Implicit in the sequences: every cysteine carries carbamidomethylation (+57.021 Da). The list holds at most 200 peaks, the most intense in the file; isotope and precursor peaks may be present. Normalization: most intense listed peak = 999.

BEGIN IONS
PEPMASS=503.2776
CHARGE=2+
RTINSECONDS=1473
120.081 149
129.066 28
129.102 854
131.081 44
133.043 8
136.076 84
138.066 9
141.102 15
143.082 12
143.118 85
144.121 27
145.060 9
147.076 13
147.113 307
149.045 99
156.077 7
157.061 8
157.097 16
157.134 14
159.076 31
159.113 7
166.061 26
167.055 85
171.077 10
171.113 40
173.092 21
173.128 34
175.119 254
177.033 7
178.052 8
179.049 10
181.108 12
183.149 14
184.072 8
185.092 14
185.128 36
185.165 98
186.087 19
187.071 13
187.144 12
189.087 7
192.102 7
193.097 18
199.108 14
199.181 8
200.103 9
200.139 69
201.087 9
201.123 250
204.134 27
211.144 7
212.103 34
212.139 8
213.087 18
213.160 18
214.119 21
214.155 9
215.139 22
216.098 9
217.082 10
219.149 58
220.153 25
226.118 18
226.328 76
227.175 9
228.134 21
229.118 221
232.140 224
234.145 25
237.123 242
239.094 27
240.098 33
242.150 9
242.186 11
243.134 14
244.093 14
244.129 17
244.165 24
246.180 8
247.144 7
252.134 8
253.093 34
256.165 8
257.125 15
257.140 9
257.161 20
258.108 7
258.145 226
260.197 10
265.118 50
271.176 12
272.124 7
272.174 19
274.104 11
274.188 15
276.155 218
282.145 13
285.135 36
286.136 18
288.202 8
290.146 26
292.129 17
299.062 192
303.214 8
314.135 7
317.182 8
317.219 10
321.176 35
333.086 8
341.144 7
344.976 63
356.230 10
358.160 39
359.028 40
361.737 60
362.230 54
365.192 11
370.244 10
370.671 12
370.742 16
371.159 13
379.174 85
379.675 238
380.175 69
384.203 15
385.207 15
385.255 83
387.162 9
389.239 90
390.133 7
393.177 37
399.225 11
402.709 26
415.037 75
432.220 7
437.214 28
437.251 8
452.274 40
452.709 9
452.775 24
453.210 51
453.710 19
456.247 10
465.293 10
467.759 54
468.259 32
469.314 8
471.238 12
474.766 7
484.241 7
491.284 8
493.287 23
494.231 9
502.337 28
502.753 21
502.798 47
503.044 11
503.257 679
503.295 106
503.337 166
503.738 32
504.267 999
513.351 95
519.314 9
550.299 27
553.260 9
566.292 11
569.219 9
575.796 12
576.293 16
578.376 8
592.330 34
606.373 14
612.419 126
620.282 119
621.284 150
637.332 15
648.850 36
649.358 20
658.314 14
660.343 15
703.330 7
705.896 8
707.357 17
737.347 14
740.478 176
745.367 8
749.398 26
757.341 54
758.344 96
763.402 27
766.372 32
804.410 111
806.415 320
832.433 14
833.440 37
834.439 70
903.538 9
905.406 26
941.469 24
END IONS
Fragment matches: 120.081 [imm. F]; 175.119 [y1+]; 200.139 [b2+]; 257.161 [b3+]; 290.146 [y2+]; 437.214 [y3+]; 467.759 [y8++]; 468.259 [y8++ 13C]; 550.299 [y4+]; 749.398 [y6+]; 806.415 [y7+]
What it could be:
#1 AKGQALFDR (90%)
Bond coverage: 7 of 8
Organism: Rattus norvegicus
Precursor neutral mass: 1004.541 Da
Order not fixed by the main ion series: Q4-A5
Probable second peptide in the scan: VLKQVHPDTGISSK (3+, m/z 503.62): 147.113 [y1+]; 213.160 [b2+]; 234.145 [y2+]; 321.176 [y3+]; 469.314 [b4+]; 491.284 [y5+]; 592.330 [y6+]; 707.357 [y7+]; 804.410 [y8+]; 941.469 [y9+]

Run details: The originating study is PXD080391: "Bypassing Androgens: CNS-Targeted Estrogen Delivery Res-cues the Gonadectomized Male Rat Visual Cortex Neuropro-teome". Organism: Rattus norvegicus. Recorded for this sample: strain: Brown Norway; material: visual cortex. Cleaved with trypsin. The instrument was Orbitrap Exploris 480.